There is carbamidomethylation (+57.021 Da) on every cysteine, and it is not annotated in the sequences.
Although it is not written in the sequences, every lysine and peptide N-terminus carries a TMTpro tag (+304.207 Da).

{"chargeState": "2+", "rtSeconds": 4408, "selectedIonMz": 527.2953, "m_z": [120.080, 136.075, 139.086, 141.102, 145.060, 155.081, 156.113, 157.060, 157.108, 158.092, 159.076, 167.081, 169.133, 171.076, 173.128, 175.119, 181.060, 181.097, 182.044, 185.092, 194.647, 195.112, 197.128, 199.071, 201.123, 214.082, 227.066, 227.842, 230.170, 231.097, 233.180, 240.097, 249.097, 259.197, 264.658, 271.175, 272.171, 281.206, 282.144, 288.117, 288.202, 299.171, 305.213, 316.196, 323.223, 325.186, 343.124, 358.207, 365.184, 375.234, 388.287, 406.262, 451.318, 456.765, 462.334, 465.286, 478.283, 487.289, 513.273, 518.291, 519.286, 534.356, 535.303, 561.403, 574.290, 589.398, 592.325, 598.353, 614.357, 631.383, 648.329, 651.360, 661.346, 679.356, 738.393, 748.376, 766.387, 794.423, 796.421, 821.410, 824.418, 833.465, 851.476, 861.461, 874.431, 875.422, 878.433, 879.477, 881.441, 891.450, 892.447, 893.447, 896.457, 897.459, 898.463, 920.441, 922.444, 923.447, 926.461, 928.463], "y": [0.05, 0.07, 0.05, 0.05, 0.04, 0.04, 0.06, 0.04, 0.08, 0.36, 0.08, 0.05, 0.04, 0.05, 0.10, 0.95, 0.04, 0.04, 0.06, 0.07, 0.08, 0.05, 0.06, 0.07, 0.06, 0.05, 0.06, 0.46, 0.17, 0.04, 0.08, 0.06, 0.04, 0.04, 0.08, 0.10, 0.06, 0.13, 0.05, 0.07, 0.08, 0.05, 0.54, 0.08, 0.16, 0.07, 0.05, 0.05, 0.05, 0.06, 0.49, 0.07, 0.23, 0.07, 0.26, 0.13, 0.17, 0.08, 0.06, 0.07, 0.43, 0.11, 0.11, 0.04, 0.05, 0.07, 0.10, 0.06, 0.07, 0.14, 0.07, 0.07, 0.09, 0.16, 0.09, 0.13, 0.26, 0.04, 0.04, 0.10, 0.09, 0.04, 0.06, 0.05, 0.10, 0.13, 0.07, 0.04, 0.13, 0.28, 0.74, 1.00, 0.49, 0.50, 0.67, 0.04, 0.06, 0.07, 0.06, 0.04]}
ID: TEGSSLR - very strong
Formula: C37[13C]7H77N11[15N]2O16 | Calculated monoisotopic mass: 1052.5787 Da | Precursor mass error: -2.5 ppm | Intensity explained: 29% | Cleavages seen: 6 of 6 | Source protein: Lysine-specific demethylase 3B (KDM3B, Q7LBC6) | Protein positions: 1288-1294 | Protein's organism: Homo sapiens | Observed mass: 1052.576 Da | Order taken from the database: none
Matched peaks:
* 175.119 = y(1)
* 288.202 = y(2)
* 375.234 = y(3)
* 519.286 = y(5)
* 648.329 = y(6)
* 406.262 = b(1)
* 535.303 = b(2)
* 592.325 = b(3)
* 679.356 = b(4)
* 766.387 = b(5)
* 879.477 = b(6)
* 157.108 = y(1)-H2O
* 158.092 = y(1)-NH3
* 271.175 = y(2)-NH3
* 358.207 = y(3)-NH3
* 661.346 = b(4)-H2O
* 748.376 = b(5)-H2O
* 861.461 = b(6)-H2O
* 651.360 = a(4)
* 738.393 = a(5)
* 851.476 = a(6)
* 518.291 = precursor-H2O++
* 305.213 = tag ion

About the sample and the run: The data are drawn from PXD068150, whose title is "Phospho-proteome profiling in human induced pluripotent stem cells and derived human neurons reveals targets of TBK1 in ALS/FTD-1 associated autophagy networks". Source organism: Homo sapiens. Recorded for this sample: method: TMTpro 18-plex, Orbitrap HCD MS2. Proteins were digested with trypsin. Fragmentation was done with HCD.